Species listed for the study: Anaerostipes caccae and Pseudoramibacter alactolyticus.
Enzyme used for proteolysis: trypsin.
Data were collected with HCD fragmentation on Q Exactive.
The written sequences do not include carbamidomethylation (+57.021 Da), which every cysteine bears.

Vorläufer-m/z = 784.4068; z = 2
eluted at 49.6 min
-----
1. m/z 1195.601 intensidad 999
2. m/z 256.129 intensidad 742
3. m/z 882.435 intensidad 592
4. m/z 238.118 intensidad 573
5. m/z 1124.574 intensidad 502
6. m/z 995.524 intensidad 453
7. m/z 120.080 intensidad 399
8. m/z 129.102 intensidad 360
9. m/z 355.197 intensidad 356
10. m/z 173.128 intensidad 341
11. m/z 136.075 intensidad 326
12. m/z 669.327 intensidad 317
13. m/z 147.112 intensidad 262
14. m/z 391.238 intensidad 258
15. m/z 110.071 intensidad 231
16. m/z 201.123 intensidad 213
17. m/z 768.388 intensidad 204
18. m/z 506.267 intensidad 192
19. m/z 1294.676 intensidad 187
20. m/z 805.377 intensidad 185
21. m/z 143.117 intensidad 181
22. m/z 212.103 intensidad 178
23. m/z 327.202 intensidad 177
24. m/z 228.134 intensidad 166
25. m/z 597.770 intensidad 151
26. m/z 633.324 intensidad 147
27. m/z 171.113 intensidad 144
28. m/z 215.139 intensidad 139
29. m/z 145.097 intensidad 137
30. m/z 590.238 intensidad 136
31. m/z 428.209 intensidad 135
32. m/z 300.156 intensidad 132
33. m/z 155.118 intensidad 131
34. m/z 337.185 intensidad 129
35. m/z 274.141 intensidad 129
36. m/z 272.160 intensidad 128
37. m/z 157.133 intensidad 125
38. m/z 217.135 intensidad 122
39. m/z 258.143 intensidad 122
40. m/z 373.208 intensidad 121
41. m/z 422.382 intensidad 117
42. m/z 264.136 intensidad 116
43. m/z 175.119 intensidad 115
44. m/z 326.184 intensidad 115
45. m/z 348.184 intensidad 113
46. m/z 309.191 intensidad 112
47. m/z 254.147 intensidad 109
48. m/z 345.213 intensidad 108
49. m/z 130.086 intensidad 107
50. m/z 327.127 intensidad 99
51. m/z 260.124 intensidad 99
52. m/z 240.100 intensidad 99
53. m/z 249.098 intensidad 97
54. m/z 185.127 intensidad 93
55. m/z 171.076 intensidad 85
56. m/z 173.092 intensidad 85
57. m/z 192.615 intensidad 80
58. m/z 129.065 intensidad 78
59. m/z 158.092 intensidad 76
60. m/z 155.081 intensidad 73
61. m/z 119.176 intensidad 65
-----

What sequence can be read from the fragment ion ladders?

Converting the precursor at m/z 784.4068 (2+) to neutral mass gives 1566.799 Da.

Reading from the C-terminal end, the y series starts at water plus a proton (19.018):
y1 147.112: +128.094 = K
y3 391.238: +244.126 = a gap, perhaps F + P, or L/I + M
y4 506.267: +115.029 = D
y5 669.327: +163.060 = Y
y6 768.388: +99.061 = V
y7 882.435: +114.047 = N
y8 995.524: +113.089 = L/I
y9 1124.574: +129.050 = E
y10 1195.601: +71.027 = A
y11 1294.676: +99.075 = V
MH+ - last y ion: 273.13 = a gap, perhaps C(+57.02) + L/I, or S + W

b fragments, read from the N-terminus, starting with one proton (1.007):
b2 173.092: +172.085 = a gap, perhaps A + T
b3 274.141: +101.049 = T
b4 373.208: +99.067 = V

Reading, N- to C-terminus: {172.085}TVAELNVYD{244.126}K (unresolved stretches are given as masses). I and L are not distinguished.

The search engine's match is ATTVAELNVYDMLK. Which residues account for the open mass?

- AT: calculated 172.085, observed 172.085
- ML: calculated 244.125, observed 244.126
Peptide mass: 1566.796 Da (calculated).

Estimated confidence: near certain, 99%
Identified fragments:
  1195.601 y10
  256.129 b3-H2O
  882.435 y7
  1124.574 y9
  995.524 y8
  129.102 y1-H2O
  355.197 b4-H2O
  173.128 int TV-CO
  136.075 imm Y
  669.327 y5
  147.112 y1
  391.238 y3
  201.123 int TV
  768.388 y6
  506.267 y4
  1294.676 y11
  143.117 int VA-CO
  327.202 int LNV
  228.134 int LN
  171.113 int VA
  145.097 a2
  300.156 int VAE
  274.141 b3
  272.160 int TVA
  373.208 b4
  345.213 a4
  130.086 y1-NH3
  173.092 b2
  155.081 b2-H2O